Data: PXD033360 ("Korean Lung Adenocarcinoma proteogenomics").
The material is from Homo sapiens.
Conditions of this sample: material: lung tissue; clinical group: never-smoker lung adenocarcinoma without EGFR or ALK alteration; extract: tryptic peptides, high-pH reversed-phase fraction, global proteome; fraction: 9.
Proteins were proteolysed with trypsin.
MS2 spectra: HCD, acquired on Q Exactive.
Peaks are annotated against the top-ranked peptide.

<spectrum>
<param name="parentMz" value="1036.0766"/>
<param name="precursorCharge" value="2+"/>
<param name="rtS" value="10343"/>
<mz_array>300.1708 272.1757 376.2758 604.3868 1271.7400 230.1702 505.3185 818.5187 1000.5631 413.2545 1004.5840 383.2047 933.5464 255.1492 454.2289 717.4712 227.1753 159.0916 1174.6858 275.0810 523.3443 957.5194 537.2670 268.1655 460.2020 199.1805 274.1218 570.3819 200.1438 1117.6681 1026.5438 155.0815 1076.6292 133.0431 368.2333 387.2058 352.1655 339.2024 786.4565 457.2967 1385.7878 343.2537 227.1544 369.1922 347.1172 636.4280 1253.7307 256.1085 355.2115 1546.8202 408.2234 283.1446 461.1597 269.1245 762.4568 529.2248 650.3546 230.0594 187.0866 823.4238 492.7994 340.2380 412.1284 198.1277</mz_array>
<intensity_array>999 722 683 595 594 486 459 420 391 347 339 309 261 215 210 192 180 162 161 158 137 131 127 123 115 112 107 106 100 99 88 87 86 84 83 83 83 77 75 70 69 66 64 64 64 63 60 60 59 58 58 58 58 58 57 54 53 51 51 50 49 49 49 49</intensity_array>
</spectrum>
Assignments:
- C(cam) immonium, 133.0431
- internal PG, 155.0815
- W immonium, 159.0916
- internal LL-CO, 199.1805
- internal LL, 227.1753
- cleaved tag, 230.1702
- internal PGL, 268.1655
- internal NPG, 269.1245
- a2, 272.1757
- internal LC(cam), 274.1218
- internal C(cam)N, 275.0810
- b2, 300.1708
- internal PGLA, 339.2024
- y1, 376.2758
- internal LLC(cam), 387.2058
- b3, 413.2545
- internal PGLAD, 454.2289
- y2, 505.3185
- y3, 604.3868
- y4, 717.4712
- y5, 818.5187
- y6, 933.5464
- y7, 1004.5840
- y8, 1117.6681
- y9, 1174.6858
- y10-H2O, 1253.7307
- y10, 1271.7400
- y11, 1385.7878
Leading candidate: WLLLC(cam)NPGLADTIVEK(tmt)
Certainty: secure, 99%
Modified residues: carbamidomethylation on C5 and a TMT 6/10/11-plex tag on K16 | Precursor error: +0.0 ppm | Share of listed intensity explained: 71% | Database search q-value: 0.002 | Organism: Homo sapiens | Precursor neutral mass: 2070.139 Da | Order taken from the database: W1-L2, L4-C5